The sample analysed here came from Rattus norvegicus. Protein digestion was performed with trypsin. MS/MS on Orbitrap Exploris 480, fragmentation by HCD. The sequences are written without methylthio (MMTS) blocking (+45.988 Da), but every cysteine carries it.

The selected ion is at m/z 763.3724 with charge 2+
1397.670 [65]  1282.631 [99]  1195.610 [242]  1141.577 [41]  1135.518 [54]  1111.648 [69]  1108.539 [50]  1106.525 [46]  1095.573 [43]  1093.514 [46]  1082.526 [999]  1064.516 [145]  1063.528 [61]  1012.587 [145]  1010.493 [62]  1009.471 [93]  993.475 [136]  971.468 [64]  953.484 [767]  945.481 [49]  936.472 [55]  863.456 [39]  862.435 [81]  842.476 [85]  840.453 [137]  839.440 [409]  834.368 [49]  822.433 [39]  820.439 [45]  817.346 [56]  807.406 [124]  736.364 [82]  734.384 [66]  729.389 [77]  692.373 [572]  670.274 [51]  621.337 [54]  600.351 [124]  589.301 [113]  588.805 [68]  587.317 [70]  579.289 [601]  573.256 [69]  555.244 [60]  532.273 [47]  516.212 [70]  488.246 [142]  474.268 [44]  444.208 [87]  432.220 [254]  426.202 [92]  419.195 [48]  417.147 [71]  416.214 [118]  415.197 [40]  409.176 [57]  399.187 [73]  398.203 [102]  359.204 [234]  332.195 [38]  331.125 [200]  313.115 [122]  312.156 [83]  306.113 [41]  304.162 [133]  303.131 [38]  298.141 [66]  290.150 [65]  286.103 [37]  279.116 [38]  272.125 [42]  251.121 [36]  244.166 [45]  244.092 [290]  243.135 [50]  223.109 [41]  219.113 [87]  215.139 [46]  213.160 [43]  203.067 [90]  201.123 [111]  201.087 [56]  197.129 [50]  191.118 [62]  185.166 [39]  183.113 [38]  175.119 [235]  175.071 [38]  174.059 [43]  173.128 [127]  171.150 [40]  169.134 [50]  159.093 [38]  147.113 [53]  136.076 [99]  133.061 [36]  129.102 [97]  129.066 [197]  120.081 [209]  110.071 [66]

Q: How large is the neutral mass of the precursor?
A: 1524.730 Da, calculated as (m/z − 1.00728) × 2.

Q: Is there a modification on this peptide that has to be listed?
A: No.

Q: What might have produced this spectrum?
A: {"GADSLENFLFQER": "99%"}

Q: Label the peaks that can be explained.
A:
mz,ion
175.119,y1
304.162,y2
432.220,y3
579.289,y4
692.373,y5
839.440,y6
953.484,y7
1082.526,y8
1195.610,y9
1282.631,y10
1397.670,y11
129.066,b2
244.092,b3
331.125,b4
444.208,b5
573.256,b6
834.368,b8
415.197,y3-NH3
1064.516,y8-H2O
589.301,y9-H2O^2
313.115,b4-H2O
426.202,b5-H2O
555.244,b6-H2O
670.274,b7-NH3
303.131,a4
416.214,a5
173.128,int. SL-CO
175.071,int. DS-CO
183.113,int. SL-H2O
201.123,int. SL
203.067,int. DS
215.139,int. LE-CO
243.135,int. LE
120.081,F immonium